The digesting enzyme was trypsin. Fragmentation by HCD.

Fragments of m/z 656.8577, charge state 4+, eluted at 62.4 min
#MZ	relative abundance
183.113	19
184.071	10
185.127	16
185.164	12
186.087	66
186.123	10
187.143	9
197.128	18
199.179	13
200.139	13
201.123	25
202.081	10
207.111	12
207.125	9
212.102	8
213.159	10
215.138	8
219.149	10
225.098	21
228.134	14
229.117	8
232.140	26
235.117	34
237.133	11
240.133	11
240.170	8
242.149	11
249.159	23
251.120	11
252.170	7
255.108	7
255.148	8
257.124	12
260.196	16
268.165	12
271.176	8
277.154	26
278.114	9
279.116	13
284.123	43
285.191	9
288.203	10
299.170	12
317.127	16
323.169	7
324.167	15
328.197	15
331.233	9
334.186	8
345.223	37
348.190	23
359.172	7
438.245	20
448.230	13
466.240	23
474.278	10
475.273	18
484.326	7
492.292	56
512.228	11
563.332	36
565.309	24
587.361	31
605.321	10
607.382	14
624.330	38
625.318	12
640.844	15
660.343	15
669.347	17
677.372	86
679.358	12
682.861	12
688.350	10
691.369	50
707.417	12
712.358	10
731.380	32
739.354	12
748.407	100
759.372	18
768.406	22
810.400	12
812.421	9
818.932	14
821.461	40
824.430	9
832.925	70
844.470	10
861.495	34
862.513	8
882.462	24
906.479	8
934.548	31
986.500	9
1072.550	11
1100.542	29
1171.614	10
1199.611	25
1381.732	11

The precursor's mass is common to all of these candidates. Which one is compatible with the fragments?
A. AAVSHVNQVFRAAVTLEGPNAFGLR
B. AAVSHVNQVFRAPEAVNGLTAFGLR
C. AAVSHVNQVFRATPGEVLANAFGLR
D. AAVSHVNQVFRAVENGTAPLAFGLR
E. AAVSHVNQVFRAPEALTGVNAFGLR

Option: C; peptide: AAVSHVNQVFRATPGEVLANAFGLR.

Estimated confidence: confident, 99%
Ions assigned: 185.127: LA internal; 185.164: VL-CO internal; 186.087: AN internal; 200.139: QV-CO internal; 201.123: EV-CO internal; 213.159: VL internal; 225.098: SH internal; 228.134: QV internal; 229.117: EV internal; 237.133: HV internal; 242.149: b3; 257.124: ANA internal; 271.176: y2-NH3; 284.123: PGE internal; 288.203: y2; 299.170: LAN internal; 324.167: VSH internal; 328.197: y3-NH3; 345.223: y3; 438.245: a5; 448.230: b5-H2O; 466.240: b5; 474.278: y4-H2O; 492.292: y4; 563.332: y5; 565.309: b6; 605.321: b11++; 640.844: b12++; 660.343: y6-NH3; 677.372: y6; 682.861: b13-NH3++; 691.369: b13++; 731.380: y7-NH3; 748.407: y7; 768.406: b15++; 832.925: b16++; 844.470: y8-NH3; 861.495: y8; 882.462: b17++; 906.479: b9; 1381.732: b13